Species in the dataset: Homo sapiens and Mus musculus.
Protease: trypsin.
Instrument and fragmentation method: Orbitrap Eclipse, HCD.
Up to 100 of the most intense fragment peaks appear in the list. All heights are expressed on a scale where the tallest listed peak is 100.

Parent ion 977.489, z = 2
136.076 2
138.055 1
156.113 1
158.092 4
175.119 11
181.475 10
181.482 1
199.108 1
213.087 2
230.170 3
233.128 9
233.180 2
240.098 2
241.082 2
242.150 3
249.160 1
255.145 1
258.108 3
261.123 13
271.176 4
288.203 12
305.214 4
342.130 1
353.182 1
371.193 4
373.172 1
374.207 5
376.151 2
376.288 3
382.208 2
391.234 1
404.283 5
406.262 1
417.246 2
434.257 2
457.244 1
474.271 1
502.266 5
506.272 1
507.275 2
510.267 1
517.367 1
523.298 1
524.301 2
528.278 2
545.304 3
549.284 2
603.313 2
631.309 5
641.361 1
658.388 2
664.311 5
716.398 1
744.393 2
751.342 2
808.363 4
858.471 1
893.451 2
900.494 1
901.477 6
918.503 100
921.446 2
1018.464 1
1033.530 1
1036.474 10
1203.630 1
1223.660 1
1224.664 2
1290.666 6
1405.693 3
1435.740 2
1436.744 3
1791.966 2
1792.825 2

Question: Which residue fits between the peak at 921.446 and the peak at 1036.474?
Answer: Taking the difference yields 115.028, in agreement with aspartate (D), residue mass 115.027.

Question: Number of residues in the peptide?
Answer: Peptide length = 14 residues.

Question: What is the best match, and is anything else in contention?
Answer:
- (tmtpro)-EDDSGLDPYIQELR | near certain

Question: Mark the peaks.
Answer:
ion	m/z
immonium Y	136.076
y1-NH3	158.092
y1	175.119
int(DP)	213.087
int(PY-CO)	233.128
int(QE-H2O)	240.098
int(IQ)	242.150
int(QE)	258.108
int(PY)	261.123
y2-NH3	271.176
y2	288.203
intact tag	305.214
int(IQE-H2O)	353.182
int(IQE)	371.193
int(DSGL)	373.172
int(PYI)	374.207
int(DPY)	376.151
a1	406.262
y3	417.246
b1	434.257
int(PYIQ)	502.266
y4-NH3	528.278
y4	545.304
b2	549.284
int(PYIQE)	631.309
y5-NH3	641.361
y5	658.388
b3	664.311
int(PYIQEL)	744.393
b4	751.342
b5	808.363
a6	893.451
y7-H2O	900.494
y7-NH3	901.477
y7	918.503
b6	921.446
b7-H2O	1018.464
y8	1033.530
b7	1036.474
y10	1203.630
y11	1290.666
y12	1405.693

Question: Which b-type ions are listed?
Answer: b1, b2, b3, b4, b5, b6 and b7.

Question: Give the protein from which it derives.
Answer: Uroporphyrinogen-III synthase (Uros, P51163, Mus musculus), residues 11 to 24.

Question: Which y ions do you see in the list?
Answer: y1, y2, y3, y4, y5, y7, y8, y10, y11 and y12.

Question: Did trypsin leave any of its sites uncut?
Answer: There are none.